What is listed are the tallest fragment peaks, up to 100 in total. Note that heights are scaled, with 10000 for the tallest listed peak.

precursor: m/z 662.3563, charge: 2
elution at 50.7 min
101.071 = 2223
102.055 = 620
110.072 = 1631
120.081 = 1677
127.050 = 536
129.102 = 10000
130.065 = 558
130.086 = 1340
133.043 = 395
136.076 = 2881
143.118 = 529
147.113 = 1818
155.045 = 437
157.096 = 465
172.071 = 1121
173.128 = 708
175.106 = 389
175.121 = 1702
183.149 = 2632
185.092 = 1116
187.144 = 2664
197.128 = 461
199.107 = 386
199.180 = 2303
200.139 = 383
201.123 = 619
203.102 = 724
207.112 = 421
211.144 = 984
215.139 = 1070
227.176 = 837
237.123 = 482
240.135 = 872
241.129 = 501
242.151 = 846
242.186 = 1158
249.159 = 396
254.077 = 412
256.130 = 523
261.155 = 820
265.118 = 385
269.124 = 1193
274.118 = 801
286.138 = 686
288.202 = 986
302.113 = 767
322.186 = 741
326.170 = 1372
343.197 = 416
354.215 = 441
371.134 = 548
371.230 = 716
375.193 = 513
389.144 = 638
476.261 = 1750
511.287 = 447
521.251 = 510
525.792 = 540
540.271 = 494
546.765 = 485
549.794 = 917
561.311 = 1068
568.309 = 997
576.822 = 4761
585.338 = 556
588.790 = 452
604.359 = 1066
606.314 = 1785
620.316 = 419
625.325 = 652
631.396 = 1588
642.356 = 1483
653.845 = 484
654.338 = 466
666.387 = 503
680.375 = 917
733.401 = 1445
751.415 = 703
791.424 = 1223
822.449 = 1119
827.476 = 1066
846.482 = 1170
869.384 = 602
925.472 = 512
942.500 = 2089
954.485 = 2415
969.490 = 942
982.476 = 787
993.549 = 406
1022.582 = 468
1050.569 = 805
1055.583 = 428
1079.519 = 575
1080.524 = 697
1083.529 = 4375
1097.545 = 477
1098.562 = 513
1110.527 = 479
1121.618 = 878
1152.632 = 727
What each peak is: 175.12 [y1]; 476.26 [y4]; 604.36 [y5]; 733.40 [y6]; 846.48 [y7]; 993.55 [y8]; 1050.57 [y9]; 525.79 [y9++]; 1121.62 [y10]; 561.31 [y10++]; 203.10 [b2]; 185.09 [b2-H2O]; 256.13 [b3-H2O]; 175.11 [a2]; 653.85 [precursor-NH3++]; 102.06 [imm E]; 120.08 [imm F]
Rank 1: TTAGFLEKPFGR [90%]
Mods: none | Chemical formula: C61H94N16O17 | Mass error: -0.2 ppm | Intensity explained: 15% | Backbone bonds with an ion: 8 of 11 | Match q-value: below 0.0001 | Measured neutral mass: 1322.698 Da

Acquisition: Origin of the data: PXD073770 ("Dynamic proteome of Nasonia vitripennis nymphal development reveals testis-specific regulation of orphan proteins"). Sampled organism(s): Nasonia vitripennis. The proteins were cleaved with trypsin. Which instrument? Q Exactive HF.